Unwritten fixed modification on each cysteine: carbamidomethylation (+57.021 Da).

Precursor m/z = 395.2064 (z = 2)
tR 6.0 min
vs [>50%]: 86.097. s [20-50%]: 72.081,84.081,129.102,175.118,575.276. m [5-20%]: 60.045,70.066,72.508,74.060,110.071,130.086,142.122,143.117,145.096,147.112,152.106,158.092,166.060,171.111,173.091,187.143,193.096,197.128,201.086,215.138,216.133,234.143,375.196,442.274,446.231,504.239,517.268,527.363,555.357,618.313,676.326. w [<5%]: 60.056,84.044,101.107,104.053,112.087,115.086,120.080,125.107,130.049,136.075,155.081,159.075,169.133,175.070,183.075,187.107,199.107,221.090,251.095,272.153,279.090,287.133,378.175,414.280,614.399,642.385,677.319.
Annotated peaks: 175.118 is y(1); 375.196 is y(3); 504.239 is y(4); 575.276 is y(5); 676.326 is y(6); 215.138 is b(2); 158.092 is y(1)-NH3; 287.133 is y(2)-NH3; 197.128 is b(2)-H2O; 187.143 is a(2); 74.060 is T immonium; 84.044 is E-H2O immonium; 86.097 is L/I immonium; 112.087 is R-NH3 immonium
Candidate: LTAEAER [99%]
Modifications: none
Mass error: -5.8 ppm
Explained intensity: 40%
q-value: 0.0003
Taxon: Nitrospira moscoviensis
Precursor neutral mass: 788.398 Da
Stretches of unproven order: A5-E6

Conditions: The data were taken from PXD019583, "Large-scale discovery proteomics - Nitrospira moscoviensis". Sample from Nitrospira moscoviensis. Conditions of this sample: run type: fraction series; strain: M-1; genome: NZ_CP011801.1; material: cells; medium: NOB mineral salts medium with nitrite; setting: membrane bioreactor, steady state; extract: soluble protein fraction, high pH reversed-phase fractionated; fraction: high pH fraction 8. Protease used: trypsin. Recorded on Q Exactive.